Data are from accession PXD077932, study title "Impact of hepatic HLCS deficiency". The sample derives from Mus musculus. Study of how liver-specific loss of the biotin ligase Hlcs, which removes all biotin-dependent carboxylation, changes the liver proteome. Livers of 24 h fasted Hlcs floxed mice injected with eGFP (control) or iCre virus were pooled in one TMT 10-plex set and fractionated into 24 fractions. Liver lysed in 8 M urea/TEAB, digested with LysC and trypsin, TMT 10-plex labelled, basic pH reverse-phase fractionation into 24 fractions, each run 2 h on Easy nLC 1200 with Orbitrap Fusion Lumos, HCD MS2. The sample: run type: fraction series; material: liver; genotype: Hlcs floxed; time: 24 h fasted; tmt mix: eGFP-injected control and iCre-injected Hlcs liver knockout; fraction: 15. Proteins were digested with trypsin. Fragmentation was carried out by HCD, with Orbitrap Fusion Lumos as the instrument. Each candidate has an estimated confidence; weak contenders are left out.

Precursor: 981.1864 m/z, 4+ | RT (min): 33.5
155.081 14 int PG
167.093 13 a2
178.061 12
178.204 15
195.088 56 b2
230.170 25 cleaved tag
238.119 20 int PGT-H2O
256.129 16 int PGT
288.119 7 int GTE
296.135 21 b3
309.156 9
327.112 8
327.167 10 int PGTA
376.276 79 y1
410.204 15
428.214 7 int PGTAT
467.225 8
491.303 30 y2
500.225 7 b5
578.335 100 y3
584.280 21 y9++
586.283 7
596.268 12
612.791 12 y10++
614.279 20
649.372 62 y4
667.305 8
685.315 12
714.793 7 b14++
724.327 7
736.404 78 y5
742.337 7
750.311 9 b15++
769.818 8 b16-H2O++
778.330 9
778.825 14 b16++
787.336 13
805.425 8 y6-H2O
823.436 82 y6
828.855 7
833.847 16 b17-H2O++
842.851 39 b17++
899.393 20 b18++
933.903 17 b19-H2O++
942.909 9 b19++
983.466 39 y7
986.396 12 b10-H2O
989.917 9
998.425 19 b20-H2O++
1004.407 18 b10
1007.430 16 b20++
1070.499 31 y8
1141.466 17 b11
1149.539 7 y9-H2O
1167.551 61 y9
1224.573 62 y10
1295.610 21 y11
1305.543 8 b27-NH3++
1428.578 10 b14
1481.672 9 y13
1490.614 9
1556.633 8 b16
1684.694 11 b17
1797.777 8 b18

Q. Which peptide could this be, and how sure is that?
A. GHTGFSSNSEHGTEAGQISEPGTATGEAGPSC(cam)SSASDK(tmt)
How sure: very high

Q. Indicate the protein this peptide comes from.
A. Protein phosphatase 1G (Ppm1g, Q61074), residues 210 to 247.

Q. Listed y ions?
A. y1, y2, y3, y4, y5, y6, y7, y8, y9, y10, y11 and y13.